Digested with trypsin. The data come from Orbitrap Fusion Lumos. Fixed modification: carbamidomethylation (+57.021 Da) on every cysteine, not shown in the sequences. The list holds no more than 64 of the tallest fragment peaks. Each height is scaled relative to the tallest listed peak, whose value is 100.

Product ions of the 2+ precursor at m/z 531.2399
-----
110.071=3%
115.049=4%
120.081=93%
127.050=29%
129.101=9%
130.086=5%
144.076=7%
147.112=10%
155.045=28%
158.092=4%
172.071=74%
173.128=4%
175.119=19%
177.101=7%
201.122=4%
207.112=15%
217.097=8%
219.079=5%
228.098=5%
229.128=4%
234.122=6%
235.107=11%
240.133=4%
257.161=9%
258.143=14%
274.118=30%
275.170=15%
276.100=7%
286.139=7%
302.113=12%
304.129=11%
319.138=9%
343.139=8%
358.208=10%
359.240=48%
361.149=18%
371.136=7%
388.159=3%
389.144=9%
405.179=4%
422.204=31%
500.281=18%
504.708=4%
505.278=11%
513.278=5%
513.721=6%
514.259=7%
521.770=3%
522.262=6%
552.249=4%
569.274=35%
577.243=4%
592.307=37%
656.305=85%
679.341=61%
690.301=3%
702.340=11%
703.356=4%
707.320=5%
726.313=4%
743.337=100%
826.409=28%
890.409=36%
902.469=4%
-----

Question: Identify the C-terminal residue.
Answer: Lysine, symbol K.

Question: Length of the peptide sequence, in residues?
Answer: Residues: 9.

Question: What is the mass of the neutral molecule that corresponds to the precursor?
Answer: 1060.465 Da; that is (m/z − 1.00728) times 2.

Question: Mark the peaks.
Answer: y6 743.337, F immonium 120.081, y5 656.305, b2 172.071, y6-CH4SO 679.341, y5-CH4SO 592.307, y7 890.409, y4 569.274, y3 422.204, y7-CH4SO 826.409, b2-NH3 155.045, y2 275.170, int FS-CO 207.112, y2-NH3 258.143, b3-NH3 302.113, int FS 235.107, y4-CH4SO 505.278, y3-CH4SO 358.208, y1 147.112, b3 319.138, b4-NH3 389.144, y1-H2O 129.101, y2-H2O 257.161, int FS-H2O 217.097, a2 144.076, int M(+15.99)Q 276.100, y1-NH3 130.086, y4-NH3 552.249, y6-NH3 726.313, y3-NH3 405.179, b4-H2O 388.159

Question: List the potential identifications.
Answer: GNFSSFM(+15.99)QK
Assignment confidence: 99%
Also possible: nothing close

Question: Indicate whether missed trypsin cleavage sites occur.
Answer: The peptide contains none.

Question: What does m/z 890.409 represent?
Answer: m/z 890.409 is y7: the last 7 residues (FSSFMQK), charge 1+.